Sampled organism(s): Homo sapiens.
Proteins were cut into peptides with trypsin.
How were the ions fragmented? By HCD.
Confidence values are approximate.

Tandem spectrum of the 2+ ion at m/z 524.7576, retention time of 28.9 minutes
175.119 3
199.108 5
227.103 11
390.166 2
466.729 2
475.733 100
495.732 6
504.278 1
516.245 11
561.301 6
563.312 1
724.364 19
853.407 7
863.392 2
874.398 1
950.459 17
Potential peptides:
1. (ac)-GPQYGSLER (near certain)
PTMs: acetylation on the N-terminus; Theoretical neutral mass: 1047.4985 Da; Mass error: +2.0 ppm; Bond coverage: 4 of 8; Protein: Protein kinase C and casein kinase substrate in neurons protein 1 (PACSIN1, Q9BY11); Residues: 74-82; Protein's organism: Homo sapiens; Observed mass: 1047.501 Da
Fragment annotation: 724.364 (y6); 516.245 (precursor-NH3 2+); 561.301 (y5); 175.119 (y1); 466.729 (y8-NH3 2+); 504.278 (y4); 874.398 (b8)